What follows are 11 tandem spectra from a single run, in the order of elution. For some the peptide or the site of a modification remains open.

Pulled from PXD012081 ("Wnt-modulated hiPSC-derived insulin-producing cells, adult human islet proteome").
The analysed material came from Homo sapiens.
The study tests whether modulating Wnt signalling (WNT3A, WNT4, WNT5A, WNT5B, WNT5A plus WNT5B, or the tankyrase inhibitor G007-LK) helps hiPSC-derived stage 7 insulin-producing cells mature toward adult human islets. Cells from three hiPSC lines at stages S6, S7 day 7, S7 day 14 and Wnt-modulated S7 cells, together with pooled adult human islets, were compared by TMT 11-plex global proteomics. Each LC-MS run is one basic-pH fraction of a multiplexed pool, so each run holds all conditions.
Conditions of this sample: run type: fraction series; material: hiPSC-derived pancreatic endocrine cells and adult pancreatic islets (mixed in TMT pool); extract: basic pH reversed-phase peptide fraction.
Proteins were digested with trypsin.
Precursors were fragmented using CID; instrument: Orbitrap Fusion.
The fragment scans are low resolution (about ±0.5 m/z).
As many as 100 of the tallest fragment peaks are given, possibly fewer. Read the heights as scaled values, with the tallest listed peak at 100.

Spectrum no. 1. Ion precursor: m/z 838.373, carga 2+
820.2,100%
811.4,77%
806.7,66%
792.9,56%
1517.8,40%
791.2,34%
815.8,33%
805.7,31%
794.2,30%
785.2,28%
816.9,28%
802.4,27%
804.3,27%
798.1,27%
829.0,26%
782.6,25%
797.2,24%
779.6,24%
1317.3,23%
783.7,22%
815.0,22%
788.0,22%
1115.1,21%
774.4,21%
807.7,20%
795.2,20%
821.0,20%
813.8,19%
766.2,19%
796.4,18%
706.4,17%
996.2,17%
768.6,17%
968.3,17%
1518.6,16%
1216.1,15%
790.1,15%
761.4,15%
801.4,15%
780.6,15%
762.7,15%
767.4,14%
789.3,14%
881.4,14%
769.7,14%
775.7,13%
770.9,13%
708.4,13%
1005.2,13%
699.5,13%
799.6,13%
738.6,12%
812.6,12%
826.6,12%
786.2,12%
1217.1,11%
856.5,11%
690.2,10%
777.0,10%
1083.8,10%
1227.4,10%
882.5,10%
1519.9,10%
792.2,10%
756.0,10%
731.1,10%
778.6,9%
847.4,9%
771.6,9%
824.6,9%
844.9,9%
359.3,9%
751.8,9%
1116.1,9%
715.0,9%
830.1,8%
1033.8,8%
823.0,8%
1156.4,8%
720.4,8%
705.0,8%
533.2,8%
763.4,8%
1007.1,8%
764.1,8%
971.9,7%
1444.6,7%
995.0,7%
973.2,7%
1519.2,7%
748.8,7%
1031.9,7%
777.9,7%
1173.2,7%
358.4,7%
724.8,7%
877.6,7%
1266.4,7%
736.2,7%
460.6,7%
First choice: (tmt)-ETTFSSNC(cam)AGC(cam)GR (prob. 90%)
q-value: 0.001; From protein: Actin-binding LIM protein 1 (ABLIM1, O14639); Organism: Homo sapiens
Annotation: {"y7": 794.2, "y8": 881.4, "y9": 968.3, "y10": 1115.1, "y12": 1317.3, "b4": 708.4, "b7": 996.2, "b8": 1156.4, "b9": 1227.4, "b11": 1444.6, "b4-H2O": 690.2, "b10-H2O": 1266.4, "a3": 533.2, "y8 M+1": 882.5, "y10 M+1": 1116.1}

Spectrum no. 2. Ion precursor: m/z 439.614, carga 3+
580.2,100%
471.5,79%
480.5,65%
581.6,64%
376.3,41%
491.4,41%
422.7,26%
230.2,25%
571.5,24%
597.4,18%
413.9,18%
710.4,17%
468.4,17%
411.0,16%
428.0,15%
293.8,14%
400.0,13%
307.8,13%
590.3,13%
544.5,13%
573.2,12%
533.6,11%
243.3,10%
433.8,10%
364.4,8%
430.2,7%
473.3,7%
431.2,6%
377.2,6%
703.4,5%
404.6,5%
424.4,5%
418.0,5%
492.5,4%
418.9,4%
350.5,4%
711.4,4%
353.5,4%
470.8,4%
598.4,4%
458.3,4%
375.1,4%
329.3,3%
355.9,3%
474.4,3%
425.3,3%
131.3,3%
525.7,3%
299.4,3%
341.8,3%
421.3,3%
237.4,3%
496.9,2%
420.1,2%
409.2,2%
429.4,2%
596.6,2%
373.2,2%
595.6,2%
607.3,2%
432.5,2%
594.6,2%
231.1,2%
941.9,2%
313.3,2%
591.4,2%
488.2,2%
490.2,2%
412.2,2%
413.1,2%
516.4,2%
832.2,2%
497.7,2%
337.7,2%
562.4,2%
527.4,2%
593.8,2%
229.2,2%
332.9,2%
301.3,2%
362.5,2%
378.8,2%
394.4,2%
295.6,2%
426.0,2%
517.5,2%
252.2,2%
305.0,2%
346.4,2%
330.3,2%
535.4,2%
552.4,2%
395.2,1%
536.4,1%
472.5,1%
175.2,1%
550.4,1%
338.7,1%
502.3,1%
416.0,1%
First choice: (tmt)-VRELVDK(tmt) (prob. 99%)
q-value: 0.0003; From protein: Clathrin interactor 1 (CLINT1, Q14677); Organism: Homo sapiens
Annotation: {"y1": 376.3, "y2": 491.4, "y3": 590.3, "y4": 703.4, "b1": 329.3, "b2(2+)": 243.3, "b3(2+)": 307.8, "b4(2+)": 364.4, "b5(2+)": 413.9, "b6(2+)": 471.5, "y3-NH3": 573.2, "b2-NH3": 468.4, "b3-NH3": 597.4, "precursor-H2O(3+)": 433.8, "y1 M+1": 377.2, "y2 M+1": 492.5, "y3 M+1": 591.4, "b3-NH3 M+1": 598.4}

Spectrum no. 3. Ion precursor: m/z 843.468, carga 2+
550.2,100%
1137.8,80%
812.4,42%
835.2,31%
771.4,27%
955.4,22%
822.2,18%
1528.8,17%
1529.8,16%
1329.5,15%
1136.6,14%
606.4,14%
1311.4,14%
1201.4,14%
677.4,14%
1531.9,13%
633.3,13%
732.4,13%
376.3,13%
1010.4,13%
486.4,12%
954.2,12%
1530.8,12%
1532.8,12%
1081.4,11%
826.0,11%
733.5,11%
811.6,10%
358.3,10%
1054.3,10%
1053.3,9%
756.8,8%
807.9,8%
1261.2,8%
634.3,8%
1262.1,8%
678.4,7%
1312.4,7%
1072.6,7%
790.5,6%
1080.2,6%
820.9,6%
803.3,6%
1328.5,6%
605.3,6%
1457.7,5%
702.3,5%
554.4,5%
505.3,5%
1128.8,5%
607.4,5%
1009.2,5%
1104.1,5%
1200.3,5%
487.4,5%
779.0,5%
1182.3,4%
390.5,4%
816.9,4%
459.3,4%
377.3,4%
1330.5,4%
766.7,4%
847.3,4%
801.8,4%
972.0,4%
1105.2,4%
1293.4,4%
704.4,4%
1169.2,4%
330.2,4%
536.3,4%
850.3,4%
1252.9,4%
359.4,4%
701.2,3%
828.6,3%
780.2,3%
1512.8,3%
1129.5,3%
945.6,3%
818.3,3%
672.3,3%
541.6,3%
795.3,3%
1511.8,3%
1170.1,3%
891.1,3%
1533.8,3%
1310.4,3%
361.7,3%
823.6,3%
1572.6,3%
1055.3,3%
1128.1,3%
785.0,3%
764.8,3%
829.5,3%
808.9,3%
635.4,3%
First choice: (tmt)-QQFVNYATEK(tmt) (prob. 99%)
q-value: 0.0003; From protein: Mitofusin-1 (MFN1, Q8IWA4); Organism: Homo sapiens
Annotation: {"y1": 376.3, "y2": 505.3, "y3": 606.4, "y4": 677.4, "b2": 486.4, "b3": 633.3, "b4": 732.4, "a1": 330.2, "a3": 605.3, "a4": 704.4, "b1 or y1-H2O": 358.3, "y1 M+1": 377.3, "b2 M+1": 487.4, "y3 M+1": 607.4, "y4 M+1": 678.4}

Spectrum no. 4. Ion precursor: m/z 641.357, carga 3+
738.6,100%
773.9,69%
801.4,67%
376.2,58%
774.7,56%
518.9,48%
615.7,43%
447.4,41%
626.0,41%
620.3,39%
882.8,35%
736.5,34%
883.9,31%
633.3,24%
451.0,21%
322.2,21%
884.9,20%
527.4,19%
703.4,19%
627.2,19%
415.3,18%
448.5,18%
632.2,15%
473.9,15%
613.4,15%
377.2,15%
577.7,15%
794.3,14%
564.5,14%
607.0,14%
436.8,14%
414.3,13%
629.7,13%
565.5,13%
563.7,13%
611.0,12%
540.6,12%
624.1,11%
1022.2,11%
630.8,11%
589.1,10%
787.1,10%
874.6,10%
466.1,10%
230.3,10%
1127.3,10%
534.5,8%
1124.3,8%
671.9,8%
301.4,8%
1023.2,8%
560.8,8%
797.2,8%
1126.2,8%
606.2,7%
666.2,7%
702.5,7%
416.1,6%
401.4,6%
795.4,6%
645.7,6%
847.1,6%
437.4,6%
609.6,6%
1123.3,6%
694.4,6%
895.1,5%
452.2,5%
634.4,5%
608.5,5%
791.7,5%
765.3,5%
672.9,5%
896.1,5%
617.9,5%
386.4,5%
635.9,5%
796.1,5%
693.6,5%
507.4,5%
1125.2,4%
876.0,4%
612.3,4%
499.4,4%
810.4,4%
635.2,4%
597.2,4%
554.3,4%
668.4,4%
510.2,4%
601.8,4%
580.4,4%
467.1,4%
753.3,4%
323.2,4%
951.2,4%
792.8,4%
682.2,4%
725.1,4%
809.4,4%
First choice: (tmt)-K(tmt)QNAPMTLEEFR (prob. 99%)
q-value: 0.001; From protein: Golgi-specific brefeldin A-resistance guanine nucleotide exchange factor 1 (GBF1, Q92538); Organism: Homo sapiens
Annotation: {"y2": 322.2, "y4": 580.4, "y6": 794.3, "y11(2+)": 668.4, "b3(2+)": 415.3, "b7(2+)": 615.7, "b8(2+)": 671.9, "b9(2+)": 736.5, "b11(2+)": 874.6, "b4(2+) or y3": 451.0, "a3 or b10(2+)": 801.4, "y6 M+1": 795.4}

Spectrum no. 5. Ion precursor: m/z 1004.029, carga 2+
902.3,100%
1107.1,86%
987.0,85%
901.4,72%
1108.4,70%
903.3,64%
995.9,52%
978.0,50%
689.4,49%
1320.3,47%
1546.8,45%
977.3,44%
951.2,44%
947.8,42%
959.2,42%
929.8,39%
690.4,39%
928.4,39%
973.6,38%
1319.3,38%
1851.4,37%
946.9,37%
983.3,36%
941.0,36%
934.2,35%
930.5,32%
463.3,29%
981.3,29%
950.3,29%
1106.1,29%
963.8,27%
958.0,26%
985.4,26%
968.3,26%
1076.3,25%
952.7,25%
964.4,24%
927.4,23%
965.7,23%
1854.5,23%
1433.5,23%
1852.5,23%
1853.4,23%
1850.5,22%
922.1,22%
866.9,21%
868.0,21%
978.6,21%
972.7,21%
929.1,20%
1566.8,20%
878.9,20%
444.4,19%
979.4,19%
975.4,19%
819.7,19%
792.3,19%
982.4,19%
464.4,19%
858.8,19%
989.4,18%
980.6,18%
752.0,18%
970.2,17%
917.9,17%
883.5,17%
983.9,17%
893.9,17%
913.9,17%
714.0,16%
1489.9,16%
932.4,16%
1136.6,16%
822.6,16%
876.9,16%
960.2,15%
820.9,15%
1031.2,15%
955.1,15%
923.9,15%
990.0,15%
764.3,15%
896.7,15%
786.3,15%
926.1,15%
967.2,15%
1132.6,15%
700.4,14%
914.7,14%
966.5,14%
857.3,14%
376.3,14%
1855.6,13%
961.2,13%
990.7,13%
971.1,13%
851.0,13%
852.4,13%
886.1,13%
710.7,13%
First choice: (tmt)-SGEQC(cam)SVEPDLISK(tmt) (prob. 90%)
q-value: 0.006; From protein: Integrator complex subunit 1 (INTS1, Q8N201); Organism: Homo sapiens
Annotation: {"y1": 376.3, "y2": 463.3, "y4": 689.4, "y6": 901.4, "b7": 977.3, "y5-H2O": 786.3, "y6-H2O": 883.5, "precursor-NH3(2+)": 995.9}

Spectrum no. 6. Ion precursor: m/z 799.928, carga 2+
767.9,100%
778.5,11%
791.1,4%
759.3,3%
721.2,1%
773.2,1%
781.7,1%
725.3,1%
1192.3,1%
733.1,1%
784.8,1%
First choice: (tmt)-LC(cam)MSLM(ox)QNK(tmt) (prob. 50%); (tmt)-LC(cam)M(ox)SLMQNK(tmt) (prob. 10%)
Too few site-determining ions to place the modification firmly.
Annotation, assuming the first: {"precursor-H2O(2+)": 791.1}

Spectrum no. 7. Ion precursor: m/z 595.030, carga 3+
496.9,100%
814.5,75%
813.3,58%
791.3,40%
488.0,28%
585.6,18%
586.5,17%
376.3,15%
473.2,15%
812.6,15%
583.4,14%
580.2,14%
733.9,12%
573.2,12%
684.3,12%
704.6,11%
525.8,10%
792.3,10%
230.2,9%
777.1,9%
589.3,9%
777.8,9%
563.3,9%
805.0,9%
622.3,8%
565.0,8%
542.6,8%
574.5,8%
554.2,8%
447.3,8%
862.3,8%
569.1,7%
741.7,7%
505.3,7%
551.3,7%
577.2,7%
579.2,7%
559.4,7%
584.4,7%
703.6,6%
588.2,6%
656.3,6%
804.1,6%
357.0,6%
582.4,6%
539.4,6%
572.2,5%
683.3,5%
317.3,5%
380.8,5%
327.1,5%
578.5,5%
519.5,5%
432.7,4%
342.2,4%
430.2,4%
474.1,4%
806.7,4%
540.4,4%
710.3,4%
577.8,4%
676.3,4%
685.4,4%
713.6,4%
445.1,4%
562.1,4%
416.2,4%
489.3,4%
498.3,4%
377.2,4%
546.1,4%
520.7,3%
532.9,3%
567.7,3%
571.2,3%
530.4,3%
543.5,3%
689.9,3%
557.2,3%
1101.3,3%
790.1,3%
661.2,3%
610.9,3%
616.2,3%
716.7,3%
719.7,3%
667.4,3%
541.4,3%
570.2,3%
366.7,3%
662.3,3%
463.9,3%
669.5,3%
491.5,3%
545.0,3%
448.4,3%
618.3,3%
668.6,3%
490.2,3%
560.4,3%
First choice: (tmt)-SVFLDQMK(tmt)K(tmt) (prob. 99%)
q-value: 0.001; From protein: eIF5-mimic protein 1 (BZW2, Q9Y6E2); Organism: Homo sapiens
Annotation: {"y1": 376.3, "y4(2+)": 496.9, "y7(2+)": 684.3, "y8(2+)": 733.9, "b1": 317.3, "b2": 416.2, "b3": 563.3, "b5": 791.3, "b7(2+)": 525.8, "b8(2+)": 704.6, "precursor-H2O(3+)": 589.3, "y1 M+1": 377.2, "b5 M+1": 792.3}

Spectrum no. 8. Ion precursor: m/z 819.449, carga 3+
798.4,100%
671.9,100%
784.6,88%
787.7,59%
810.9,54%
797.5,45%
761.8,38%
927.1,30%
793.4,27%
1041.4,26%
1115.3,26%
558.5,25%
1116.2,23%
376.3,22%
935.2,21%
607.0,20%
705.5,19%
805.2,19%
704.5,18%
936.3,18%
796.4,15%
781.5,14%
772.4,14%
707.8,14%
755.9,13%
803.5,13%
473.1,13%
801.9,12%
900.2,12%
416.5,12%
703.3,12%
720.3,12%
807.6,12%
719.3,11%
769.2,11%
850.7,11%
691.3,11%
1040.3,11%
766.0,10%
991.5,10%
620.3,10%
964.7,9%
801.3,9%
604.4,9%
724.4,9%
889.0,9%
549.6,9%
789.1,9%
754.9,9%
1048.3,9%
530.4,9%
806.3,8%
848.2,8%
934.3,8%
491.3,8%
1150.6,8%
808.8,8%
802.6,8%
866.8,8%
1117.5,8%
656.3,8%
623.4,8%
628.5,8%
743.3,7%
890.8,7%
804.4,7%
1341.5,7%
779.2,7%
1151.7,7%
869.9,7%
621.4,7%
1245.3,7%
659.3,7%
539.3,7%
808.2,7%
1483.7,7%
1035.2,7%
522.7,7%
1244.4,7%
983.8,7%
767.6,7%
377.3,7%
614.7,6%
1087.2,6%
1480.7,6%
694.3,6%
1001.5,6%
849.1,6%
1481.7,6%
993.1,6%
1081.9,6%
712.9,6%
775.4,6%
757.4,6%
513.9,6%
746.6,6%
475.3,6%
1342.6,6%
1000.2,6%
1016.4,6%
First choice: (tmt)-RQSENISAPPVLSEDIDK(tmt) (prob. 95%)
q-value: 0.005; From protein: DmX-like protein 2 (DMXL2, Q8TDJ6); Organism: Homo sapiens
Annotation: {"y1": 376.3, "y3": 604.4, "y4": 719.3, "y5": 848.2, "y6": 935.2, "y7": 1048.3, "y9": 1244.4, "y10": 1341.5, "y10(2+)": 671.9, "b7(2+)": 522.7, "b8": 1115.3, "b9(2+)": 607.0, "b12(2+)": 761.8, "b13(2+)": 805.2, "b15(2+)": 927.1, "b17(2+)": 1041.4, "y2-H2O": 473.1, "y1 M+1": 377.3, "b8 M+1": 1116.2, "y10 M+1": 1342.6}

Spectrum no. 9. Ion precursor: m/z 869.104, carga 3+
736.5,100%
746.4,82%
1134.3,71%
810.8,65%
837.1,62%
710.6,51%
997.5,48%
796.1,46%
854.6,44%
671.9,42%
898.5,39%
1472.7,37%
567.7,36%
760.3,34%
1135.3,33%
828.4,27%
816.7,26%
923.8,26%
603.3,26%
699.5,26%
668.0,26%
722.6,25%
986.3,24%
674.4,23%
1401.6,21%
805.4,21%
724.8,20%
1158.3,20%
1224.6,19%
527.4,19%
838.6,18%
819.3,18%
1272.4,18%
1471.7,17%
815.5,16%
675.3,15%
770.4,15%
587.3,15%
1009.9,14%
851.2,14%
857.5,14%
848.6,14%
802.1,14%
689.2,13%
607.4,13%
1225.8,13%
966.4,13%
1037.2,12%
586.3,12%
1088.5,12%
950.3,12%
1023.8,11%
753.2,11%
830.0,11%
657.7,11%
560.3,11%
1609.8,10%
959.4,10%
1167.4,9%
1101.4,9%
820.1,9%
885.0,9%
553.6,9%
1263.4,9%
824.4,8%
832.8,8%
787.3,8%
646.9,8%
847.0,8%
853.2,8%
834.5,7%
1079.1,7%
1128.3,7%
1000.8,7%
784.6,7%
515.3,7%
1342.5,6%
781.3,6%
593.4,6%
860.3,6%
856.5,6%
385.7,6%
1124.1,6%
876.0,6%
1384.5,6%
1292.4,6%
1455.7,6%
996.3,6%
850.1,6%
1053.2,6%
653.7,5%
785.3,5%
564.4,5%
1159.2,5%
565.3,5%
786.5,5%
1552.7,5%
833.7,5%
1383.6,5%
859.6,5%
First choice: (tmt)-ERPQLAEC(cam)EEPSIYSPAFPR (prob. 99%)
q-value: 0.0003; From protein: Membrane-associated phosphatidylinositol transfer protein 1 (PITPNM1, O00562); Organism: Homo sapiens
Annotation: {"y5": 587.3, "y7": 837.1, "y8": 950.3, "y9": 1037.2, "y10": 1134.3, "y10(2+)": 567.7, "y11": 1263.4, "y17(2+)": 997.5, "y19(2+)": 1124.1, "b5": 853.2, "b7": 1053.2, "b7(2+)": 527.4, "b8(2+)": 607.4, "b9": 1342.5, "b9(2+)": 671.9, "b10": 1471.7, "b10(2+)": 736.5, "b11(2+)": 784.6, "b12(2+)": 828.4, "b13(2+)": 885.0, "b14(2+)": 966.4, "b15(2+)": 1009.9, "b18(2+)": 1167.4, "b15-H2O(2+)": 1000.8, "b12-H2O(2+) or y7-H2O": 819.3, "y10 M+1": 1135.3}

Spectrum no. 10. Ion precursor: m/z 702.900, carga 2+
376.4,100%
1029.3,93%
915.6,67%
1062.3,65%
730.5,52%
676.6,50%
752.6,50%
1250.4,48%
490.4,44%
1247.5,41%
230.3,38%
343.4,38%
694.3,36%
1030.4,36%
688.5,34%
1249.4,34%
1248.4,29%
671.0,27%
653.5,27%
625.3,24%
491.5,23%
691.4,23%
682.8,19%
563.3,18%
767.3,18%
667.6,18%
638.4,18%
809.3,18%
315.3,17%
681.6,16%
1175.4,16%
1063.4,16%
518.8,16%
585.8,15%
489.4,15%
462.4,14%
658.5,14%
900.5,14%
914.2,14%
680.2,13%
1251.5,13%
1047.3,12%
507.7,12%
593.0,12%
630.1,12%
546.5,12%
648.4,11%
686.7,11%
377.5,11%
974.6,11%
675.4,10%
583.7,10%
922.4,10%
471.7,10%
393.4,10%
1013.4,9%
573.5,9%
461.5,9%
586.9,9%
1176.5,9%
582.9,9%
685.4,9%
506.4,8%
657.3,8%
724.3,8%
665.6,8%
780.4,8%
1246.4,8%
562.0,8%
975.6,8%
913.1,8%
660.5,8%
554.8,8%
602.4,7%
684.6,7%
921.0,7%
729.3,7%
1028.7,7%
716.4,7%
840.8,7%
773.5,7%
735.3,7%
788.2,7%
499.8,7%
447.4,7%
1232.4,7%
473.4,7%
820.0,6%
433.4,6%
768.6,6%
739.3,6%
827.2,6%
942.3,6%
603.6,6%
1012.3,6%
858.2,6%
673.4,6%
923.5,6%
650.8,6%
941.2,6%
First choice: (tmt)-LFYNFDK(tmt) (prob. 99%)
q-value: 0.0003; From protein: DNA mismatch repair protein Msh6 (MSH6, P52701); Organism: Homo sapiens
Annotation: {"y1": 376.4, "y3": 638.4, "y4": 752.6, "y5": 915.6, "y6": 1062.3, "b1": 343.4, "b2": 490.4, "b3": 653.5, "b4": 767.3, "a1": 315.3, "a2": 462.4, "a3": 625.3, "precursor-H2O(2+)": 694.3, "y1 M+1": 377.5, "y6 M+1": 1063.4}

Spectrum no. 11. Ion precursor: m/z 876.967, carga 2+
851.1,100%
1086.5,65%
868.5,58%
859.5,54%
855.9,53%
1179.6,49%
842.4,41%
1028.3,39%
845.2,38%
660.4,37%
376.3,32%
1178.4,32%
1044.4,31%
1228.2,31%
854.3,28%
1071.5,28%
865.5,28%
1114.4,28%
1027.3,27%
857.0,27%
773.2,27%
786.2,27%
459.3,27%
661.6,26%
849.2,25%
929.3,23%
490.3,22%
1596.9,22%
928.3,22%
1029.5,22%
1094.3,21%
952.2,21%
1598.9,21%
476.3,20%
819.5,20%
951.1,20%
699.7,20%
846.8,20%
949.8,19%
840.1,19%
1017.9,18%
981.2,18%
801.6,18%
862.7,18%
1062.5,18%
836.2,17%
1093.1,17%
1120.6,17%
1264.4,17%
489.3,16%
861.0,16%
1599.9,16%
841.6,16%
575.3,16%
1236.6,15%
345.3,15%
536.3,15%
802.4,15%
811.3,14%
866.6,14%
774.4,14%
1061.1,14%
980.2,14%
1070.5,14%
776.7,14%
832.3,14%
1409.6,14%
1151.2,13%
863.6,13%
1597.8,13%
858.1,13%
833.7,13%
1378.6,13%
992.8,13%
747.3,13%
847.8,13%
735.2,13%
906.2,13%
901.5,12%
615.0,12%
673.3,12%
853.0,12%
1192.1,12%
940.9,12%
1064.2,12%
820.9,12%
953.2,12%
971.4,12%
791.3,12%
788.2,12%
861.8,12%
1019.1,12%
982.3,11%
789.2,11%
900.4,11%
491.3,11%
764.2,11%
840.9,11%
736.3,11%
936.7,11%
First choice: (tmt)-DMVC(cam)NMLGLNK(tmt) (prob. 90%)
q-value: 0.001; From protein: Mediator of RNA polymerase II transcription subunit 23 (MED23, Q9ULK4); Organism: Homo sapiens
Annotation: {"y1": 376.3, "y2": 490.3, "y4": 660.4, "y5": 773.2, "y8": 1178.4, "b2": 476.3, "b3": 575.3, "b4": 735.2, "b5": 849.2, "b6": 980.2, "b5-NH3": 832.3, "y5 M+1": 774.4}